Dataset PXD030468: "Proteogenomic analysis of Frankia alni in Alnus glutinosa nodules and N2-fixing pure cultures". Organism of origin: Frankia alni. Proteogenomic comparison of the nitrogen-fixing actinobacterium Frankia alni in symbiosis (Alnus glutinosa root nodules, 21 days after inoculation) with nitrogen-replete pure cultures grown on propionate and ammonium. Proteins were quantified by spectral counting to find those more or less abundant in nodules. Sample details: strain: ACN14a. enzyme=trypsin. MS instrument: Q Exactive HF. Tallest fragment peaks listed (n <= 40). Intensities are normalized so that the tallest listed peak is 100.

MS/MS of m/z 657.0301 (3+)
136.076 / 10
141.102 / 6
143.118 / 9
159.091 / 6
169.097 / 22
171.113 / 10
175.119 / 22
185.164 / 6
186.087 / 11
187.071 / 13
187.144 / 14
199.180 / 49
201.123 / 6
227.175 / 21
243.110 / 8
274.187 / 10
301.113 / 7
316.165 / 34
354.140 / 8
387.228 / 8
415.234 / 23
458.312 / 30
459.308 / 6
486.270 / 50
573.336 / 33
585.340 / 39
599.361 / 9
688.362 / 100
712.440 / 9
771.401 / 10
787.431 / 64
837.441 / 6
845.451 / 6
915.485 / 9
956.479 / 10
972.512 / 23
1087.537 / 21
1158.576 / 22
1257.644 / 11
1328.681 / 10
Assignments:
y1 175.12
y2 274.19
y4 458.31
y5 573.34
y6 688.36
y7 787.43
y8 915.49
y9 972.51
y10 1087.54
y11 1158.58
y12 1257.64
y13 1328.68
b2 227.18
b7 712.44
a2 199.18
PA-CO internal 141.10
VA-CO internal 143.12
PA internal 169.10
VA internal 171.11
GQ internal 186.09
AD internal 187.07
DGQ internal 301.11
PAF internal 316.17
PAFV internal 415.23
PAFVA internal 486.27
PAFVAV internal 585.34
Best match: LLPAFVAVADGQVDDALVR [almost certain]
PTMs: none; Theoretical neutral mass: 1968.0680 Da; Error: +0.2 ppm; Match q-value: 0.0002; Protein match: Multifunctional fusion protein (glyQS, Q0RP65); Neutral mass: 1968.068 Da; Order not shown by the fragments: P3-V6, A16-L17